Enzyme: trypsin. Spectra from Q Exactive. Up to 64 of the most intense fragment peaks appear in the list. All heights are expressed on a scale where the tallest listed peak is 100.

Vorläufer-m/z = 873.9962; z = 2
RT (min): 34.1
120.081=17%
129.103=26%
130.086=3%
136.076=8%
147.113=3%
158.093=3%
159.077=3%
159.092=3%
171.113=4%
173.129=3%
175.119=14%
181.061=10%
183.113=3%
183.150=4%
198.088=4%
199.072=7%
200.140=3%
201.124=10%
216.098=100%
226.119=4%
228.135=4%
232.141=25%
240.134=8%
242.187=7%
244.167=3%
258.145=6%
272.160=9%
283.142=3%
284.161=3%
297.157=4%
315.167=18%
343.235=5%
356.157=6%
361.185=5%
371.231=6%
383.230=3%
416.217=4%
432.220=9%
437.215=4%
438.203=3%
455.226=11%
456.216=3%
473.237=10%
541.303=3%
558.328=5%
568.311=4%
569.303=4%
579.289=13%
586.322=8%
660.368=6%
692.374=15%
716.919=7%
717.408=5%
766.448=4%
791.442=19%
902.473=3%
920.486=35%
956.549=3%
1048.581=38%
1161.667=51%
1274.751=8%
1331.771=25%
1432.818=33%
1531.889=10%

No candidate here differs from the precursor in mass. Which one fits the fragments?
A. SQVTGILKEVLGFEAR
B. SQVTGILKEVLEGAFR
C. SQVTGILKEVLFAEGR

Answer C: SQVTGILKEVLFAEGR. For the b and y ions, the match counts are 19 for A, 19 for B and 22 for C.

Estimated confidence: firm
Assignments: b(2) = 216.098 | y(10) = 1161.667 | y(9) = 1048.581 | y(8) = 920.486 | y(13) = 1432.818 | y(2) = 232.141 | y(12) = 1331.771 | y(7) = 791.442 | b(3) = 315.167 | Imm-F = 120.081 | y(6) = 692.374 | y(1) = 175.119 | y(5) = 579.289 | b(5)-H2O = 455.226 | y(14) = 1531.889 | int. VT = 201.124 | b(5) = 473.237 | int. TGI = 272.160 | y(4) = 432.220 | b(6) = 586.322 | y(11) = 1274.751 | int. KE-H2O = 240.134 | b(2)-NH3 = 199.072 | int. LK = 242.187 | y(13)^2+ = 716.919 | int. LKE = 371.231 | int. KE = 258.145 | y(3) = 361.185 | a(6) = 558.328 | int. GI = 171.113 | b(6)-H2O = 568.311 | y(14)^2+ = 766.448 | b(4) = 416.217 | int. QV = 228.135 | b(2)-H2O = 198.088 | b(3)-H2O = 297.157 | int. VT-CO = 173.129 | int. TG = 159.077 | y(1)-NH3 = 158.093 | int. VT-H2O = 183.113 | b(9) = 956.549 | int. QV-CO = 200.140 | y(8)-H2O = 902.473